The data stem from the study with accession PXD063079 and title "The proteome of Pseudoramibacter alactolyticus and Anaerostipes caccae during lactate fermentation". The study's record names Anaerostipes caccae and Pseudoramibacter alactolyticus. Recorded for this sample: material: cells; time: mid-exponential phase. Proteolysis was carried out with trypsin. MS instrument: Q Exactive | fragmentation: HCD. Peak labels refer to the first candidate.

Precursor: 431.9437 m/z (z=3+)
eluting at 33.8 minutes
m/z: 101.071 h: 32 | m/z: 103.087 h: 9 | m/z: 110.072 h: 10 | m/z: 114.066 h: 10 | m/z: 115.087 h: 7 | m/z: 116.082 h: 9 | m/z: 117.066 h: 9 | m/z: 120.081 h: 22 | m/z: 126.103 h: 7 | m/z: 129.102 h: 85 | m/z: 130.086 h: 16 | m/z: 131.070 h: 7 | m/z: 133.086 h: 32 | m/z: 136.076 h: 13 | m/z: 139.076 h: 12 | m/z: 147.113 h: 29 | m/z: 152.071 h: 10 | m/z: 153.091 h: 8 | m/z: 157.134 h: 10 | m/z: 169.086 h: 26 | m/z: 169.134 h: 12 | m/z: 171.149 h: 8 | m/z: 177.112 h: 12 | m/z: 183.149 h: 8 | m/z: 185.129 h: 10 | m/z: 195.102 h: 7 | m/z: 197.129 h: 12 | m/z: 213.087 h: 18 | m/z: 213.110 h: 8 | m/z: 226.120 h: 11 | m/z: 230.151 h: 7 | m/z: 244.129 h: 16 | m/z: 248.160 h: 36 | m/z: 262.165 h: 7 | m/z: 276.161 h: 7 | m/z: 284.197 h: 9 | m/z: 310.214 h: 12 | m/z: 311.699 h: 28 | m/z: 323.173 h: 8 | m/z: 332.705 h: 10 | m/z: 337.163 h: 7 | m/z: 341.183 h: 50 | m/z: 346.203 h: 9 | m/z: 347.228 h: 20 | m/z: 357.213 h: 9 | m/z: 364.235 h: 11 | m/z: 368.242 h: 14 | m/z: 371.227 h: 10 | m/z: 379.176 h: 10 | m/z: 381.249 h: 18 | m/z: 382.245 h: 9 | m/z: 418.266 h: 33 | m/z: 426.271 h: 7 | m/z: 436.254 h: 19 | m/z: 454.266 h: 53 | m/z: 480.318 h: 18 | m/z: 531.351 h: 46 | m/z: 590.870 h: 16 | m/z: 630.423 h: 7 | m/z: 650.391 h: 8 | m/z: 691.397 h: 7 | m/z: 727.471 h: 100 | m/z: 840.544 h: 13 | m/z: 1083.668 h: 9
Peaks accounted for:
m/z 147.113: y1
m/z 248.160: y2
m/z 347.228: y3
m/z 418.266: y4
m/z 531.351: y5
m/z 630.423: y6
m/z 727.471: y7
m/z 364.235: y7^2+
m/z 840.544: y8
m/z 1083.668: y10
m/z 590.870: y11^2+
m/z 454.266: b4
m/z 332.705: b6^2+
m/z 382.245: b7^2+
m/z 129.102: y1-18
m/z 130.086: y1-17
m/z 230.151: y2-18
m/z 436.254: b4-18
m/z 183.149: a2
m/z 426.271: p-17^3+
m/z 157.134: internal IA-28
m/z 169.134: internal PV-28
m/z 185.129: internal IA
m/z 197.129: internal PV
m/z 213.087: internal PD
m/z 244.129: internal DK
m/z 284.197: internal VIA
m/z 310.214: internal IPV
m/z 341.183: internal PDK
m/z 357.213: internal DKI
m/z 381.249: internal PVIA
m/z 480.318: internal PVIAV
m/z 650.391: internal PDKIPV
Top candidate: IPDKIPVIAVTK (99%)
Molecular formula: C61H108N14O16; Matched intensity: 66%; Bonds covered: 10 of 11; Organism: Anaerostipes caccae